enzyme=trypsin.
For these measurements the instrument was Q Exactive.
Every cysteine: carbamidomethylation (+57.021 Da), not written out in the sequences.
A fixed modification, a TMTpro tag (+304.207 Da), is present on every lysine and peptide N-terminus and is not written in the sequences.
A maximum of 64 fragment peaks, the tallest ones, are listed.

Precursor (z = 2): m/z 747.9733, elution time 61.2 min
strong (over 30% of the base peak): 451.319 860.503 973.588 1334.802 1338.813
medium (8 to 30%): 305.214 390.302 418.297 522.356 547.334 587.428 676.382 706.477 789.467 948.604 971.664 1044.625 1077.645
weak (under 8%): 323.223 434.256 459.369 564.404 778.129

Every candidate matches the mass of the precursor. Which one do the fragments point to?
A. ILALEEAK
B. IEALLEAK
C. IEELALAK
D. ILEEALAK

(C)

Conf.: 0.90
Next best: IEELAIAK (0.05)
Marked peaks under the best match: 305.214 (cleaved tag), 390.302 (a1), 418.297 (b1), 451.319 (y1), 522.356 (y2), 547.334 (b2), 676.382 (b3), 706.477 (y4), 789.467 (b4), 860.503 (b5), 948.604 (y6), 973.588 (b6), 1044.625 (b7), 1077.645 (y7)